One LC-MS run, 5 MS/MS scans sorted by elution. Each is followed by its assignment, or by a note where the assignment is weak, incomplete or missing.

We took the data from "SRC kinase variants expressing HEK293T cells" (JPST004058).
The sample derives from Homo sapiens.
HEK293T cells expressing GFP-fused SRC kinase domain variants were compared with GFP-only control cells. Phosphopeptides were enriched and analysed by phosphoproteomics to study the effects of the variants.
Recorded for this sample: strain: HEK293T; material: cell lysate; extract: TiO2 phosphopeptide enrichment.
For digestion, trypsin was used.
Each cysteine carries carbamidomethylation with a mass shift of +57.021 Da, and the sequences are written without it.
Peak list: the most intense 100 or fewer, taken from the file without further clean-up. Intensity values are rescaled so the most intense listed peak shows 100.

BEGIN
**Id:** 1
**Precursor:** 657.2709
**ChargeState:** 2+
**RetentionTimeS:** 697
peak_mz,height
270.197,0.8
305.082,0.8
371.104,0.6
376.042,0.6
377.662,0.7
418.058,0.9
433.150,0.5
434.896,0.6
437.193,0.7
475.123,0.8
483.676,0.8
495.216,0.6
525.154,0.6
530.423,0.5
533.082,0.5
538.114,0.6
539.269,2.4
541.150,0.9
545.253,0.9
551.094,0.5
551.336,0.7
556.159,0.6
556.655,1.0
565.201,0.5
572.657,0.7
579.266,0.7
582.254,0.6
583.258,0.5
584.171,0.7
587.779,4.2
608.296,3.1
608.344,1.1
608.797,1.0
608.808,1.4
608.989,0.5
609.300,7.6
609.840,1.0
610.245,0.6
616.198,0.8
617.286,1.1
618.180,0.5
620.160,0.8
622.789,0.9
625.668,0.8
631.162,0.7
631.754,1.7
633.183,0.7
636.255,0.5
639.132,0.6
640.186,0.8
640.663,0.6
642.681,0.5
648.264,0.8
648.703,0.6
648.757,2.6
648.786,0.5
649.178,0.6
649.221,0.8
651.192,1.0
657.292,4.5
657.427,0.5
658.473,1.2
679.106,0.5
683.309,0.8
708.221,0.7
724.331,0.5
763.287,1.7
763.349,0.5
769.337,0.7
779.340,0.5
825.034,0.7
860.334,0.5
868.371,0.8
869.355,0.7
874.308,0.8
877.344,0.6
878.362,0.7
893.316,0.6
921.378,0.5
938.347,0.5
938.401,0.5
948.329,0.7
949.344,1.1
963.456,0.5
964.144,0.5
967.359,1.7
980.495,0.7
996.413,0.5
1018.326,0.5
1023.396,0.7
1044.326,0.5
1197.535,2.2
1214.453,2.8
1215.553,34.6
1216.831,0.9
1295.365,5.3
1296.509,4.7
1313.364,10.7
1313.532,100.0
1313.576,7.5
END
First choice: RLS[+79.9663]Y[+79.9663]NTASNK (prob. 0.25); RLSY[+79.9663]NTAS[+79.9663]NK (prob. 0.10); RLSY[+79.9663]NT[+79.9663]ASNK (prob. 0.10); RLS[+79.9663]YNTAS[+79.9663]NK (prob. 0.05); something else (prob. 0.50)
The site of the modification is ambiguous.
Neutral mass: 1312.527 Da
Matched peaks (first sequence): 1313.53 precursor, 648.76 precursor-NH3 2+, 617.29 y6-NH3, 270.20 b2, 483.68 b7 2+, 868.37 b7-H3PO4, 648.26 precursor-H2O 2+, 948.33 b7-H2O, 437.19 b3, 877.34 y7, 582.25 b4-H3PO4, 1044.33 y8, 860.33 y7-NH3

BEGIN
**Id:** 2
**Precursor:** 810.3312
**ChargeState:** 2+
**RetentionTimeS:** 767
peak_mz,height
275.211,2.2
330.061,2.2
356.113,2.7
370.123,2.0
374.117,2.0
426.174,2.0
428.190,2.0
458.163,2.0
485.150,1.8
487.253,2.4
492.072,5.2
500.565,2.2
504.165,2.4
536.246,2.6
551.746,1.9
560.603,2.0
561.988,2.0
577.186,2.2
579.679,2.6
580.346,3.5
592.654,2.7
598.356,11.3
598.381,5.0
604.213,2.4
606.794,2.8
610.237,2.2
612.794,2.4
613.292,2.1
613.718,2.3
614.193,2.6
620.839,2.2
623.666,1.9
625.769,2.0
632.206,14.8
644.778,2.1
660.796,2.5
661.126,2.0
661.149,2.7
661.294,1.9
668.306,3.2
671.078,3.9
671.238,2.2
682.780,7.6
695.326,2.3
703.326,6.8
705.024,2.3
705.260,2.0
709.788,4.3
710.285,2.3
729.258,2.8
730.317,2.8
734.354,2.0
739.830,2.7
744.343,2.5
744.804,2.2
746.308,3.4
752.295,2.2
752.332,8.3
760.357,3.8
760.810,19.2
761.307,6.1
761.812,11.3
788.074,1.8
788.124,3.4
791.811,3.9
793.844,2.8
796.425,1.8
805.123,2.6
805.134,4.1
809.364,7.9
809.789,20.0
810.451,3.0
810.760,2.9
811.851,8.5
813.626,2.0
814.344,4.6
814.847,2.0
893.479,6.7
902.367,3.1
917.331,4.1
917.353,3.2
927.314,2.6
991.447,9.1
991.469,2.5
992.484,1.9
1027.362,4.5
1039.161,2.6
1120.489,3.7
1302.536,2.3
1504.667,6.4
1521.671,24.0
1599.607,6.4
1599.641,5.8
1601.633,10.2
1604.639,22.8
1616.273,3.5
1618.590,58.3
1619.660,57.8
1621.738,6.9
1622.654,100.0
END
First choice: TTDGSLQNTSSEGS[+79.9663]R (prob. 0.15); TTDGSLQNTS[+79.9663]SEGSR (prob. 0.15); TTDGSLQNTSS[+79.9663]EGSR (prob. 0.15); TTDGSLQNT[+79.9663]SSEGSR (prob. 0.10); something else (prob. 0.45)
The site of the modification is ambiguous.
Neutral mass: 1618.648 Da
Matched peaks (first sequence): 1619.66 precursor, 703.33 b7, 917.33 y8, 1302.54 y12

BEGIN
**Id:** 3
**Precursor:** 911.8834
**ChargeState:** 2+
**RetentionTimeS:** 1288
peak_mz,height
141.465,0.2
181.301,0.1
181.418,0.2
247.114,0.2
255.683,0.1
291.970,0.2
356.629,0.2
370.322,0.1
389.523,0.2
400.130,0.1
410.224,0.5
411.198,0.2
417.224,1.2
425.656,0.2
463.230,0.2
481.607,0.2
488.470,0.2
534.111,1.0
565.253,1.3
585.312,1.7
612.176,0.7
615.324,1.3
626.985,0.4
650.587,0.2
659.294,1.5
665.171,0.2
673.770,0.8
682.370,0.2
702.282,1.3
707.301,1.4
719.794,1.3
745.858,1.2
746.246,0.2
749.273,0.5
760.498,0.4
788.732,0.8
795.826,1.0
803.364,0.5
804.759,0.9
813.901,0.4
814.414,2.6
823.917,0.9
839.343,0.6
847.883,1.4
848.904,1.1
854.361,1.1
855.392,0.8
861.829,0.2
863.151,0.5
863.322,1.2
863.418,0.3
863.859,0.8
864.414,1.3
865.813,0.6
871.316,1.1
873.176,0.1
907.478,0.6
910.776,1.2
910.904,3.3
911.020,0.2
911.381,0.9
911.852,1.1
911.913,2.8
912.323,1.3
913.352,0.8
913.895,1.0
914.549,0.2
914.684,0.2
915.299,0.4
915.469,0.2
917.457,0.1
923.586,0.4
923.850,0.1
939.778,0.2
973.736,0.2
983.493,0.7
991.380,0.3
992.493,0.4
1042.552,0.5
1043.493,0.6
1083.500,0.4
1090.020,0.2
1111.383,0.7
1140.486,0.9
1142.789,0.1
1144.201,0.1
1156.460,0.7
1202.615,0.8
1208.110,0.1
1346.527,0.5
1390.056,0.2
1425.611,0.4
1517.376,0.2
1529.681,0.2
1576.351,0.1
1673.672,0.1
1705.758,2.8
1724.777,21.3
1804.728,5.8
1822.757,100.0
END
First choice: FLES[+79.9663]PSRSSS[+79.9663]PANQR (prob. 0.25); FLES[+79.9663]PSRSS[+79.9663]SPANQR (prob. 0.05); FLES[+79.9663]PSRS[+79.9663]SSPANQR (prob. 0.05); FLESPS[+79.9663]RSSS[+79.9663]PANQR (prob. 0.05); something else (prob. 0.60)
The site of the modification is ambiguous.
Neutral mass: 1821.752 Da
Matched peaks (first sequence): 1822.76 precursor, 585.31 y5, 417.22 y3, 1140.49 b10-H3PO4, 839.34 y7

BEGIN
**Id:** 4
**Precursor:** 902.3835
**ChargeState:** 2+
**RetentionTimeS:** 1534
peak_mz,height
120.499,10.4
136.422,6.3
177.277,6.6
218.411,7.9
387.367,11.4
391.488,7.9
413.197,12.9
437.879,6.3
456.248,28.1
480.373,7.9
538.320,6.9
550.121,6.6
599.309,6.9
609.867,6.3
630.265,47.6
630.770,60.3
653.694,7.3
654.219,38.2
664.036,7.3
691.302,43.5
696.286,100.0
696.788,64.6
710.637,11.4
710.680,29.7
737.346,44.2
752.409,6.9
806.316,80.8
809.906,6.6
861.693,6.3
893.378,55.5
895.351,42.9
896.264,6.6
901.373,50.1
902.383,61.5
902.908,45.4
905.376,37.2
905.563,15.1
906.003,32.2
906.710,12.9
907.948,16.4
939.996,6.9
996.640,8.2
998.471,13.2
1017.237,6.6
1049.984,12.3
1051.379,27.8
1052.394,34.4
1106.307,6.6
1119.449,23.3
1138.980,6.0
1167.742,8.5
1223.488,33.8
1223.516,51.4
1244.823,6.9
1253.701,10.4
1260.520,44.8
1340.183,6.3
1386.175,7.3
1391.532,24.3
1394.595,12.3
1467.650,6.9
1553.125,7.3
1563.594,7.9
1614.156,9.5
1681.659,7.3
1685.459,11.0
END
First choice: EPSVPASCAVSATY[+79.9663]ER (prob. 0.85); something else (prob. 0.15)
Elemental formula: C72H115N20O30PS; Calculated mass: 1802.7546 Da; Cleavages seen: 4 of 15; Neutral mass: 1802.752 Da
Matched peaks: 696.29 y12 2+, 806.32 y6, 696.79 y12 2+ iso1, 902.38 precursor 2+, 893.38 precursor-H2O 2+, 905.38 y7, 1223.49 y10, 998.47 b10, 413.20 b4

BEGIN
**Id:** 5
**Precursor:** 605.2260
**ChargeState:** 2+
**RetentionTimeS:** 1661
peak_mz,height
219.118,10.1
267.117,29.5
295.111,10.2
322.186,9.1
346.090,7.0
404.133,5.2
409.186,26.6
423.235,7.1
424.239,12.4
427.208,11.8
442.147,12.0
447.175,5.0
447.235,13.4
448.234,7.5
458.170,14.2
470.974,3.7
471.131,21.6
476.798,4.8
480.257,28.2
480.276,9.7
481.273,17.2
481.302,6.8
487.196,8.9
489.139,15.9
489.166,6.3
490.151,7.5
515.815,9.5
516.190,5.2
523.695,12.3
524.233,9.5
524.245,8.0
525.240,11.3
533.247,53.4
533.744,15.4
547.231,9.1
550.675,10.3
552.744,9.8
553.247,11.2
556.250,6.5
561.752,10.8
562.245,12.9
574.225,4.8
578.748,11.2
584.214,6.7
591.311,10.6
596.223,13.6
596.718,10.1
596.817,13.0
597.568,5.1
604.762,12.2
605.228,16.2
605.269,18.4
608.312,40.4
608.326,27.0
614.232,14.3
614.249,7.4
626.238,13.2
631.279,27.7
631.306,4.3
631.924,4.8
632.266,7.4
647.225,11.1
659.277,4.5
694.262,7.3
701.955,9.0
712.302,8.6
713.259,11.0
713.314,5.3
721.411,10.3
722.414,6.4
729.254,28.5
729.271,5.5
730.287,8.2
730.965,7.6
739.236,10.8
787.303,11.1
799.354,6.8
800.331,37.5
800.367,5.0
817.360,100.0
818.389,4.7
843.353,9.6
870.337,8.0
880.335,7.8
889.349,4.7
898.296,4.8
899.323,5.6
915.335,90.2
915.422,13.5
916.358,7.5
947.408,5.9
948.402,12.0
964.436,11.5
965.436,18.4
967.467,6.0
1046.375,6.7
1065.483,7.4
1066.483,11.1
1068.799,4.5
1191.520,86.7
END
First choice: YMWDS[+79.9663]QSGR (prob. 0.80); YMWDSQS[+79.9663]GR (prob. 0.15)
The site of the modification is ambiguous.
Neutral mass: 1208.437 Da
Matched peaks (first sequence): 817.36 y7-H3PO4, 915.34 y7, 267.12 a2, 729.25 y6, 631.28 y6-H3PO4, 409.19 y7-H3PO4 2+, 614.23 y5, 458.17 y7 2+, 596.22 b4, 447.24 y4, 523.70 y8 2+, 948.40 y8-H3PO4, 295.11 b2, 880.34 b7-H3PO4, 448.23 y4 iso1, 1046.38 y8, 898.30 y7-NH3